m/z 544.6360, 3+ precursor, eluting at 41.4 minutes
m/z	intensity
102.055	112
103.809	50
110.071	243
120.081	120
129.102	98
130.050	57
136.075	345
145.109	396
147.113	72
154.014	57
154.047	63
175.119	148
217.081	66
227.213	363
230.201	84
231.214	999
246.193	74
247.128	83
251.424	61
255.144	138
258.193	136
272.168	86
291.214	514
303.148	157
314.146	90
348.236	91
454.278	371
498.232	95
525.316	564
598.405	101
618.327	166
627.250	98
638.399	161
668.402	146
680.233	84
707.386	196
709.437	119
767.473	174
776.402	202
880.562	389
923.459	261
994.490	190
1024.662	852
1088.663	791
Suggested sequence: (itraq4)-IGYGTASEALAYK(itraq4)
Assignment confidence: 99%
Alternative assignments: none
Modified residues: an iTRAQ 4-plex tag on the N-terminus and an iTRAQ 4-plex tag on K13
Formula: C69[13C]6H118N16[15N]2O22
Precursor mass error: +3.2 ppm
Intensity explained: 38%
Bond coverage: 7 of 12
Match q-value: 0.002
Observed mass: 1630.886 Da
Order not shown by the fragments: G2-A6, S7-E8
Matched peaks: 291.214 y1, 454.278 y2, 525.316 y3, 638.399 y4, 709.437 y5, 258.193 b1, 707.386 b6, 923.459 b8, 994.490 b9, 776.402 b7-H2O, 230.201 a1, 102.055 immonium E, 136.075 immonium Y, 145.109 whole tag

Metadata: The study covers Triticum aestivum and Triticum turgidum subsp. durum. Amylase/trypsin inhibitors (ATIs) were silenced in common wheat (Bobwhite, by RNAi) and durum wheat (Svevo, by CRISPR-Cas9 editing), and controls and silenced lines were compared by several LC-MS/MS quantitation approaches. In this iTRAQ dataset each durum or common wheat repetition combined the control cultivar (two channels) and one silenced line (two channels) in a 4-plex, fractionated into 12 high-pH fractions. Sample conditions: material: wholemeal flour (grain); extract: total extractable protein (50% 1-propanol, Tris-HCl, DTT), tryptic peptides; itraq mix: control cultivar (114, 116) and ATI-silenced line (115, 117). enzyme=trypsin. Instrument | Q Exactive HF.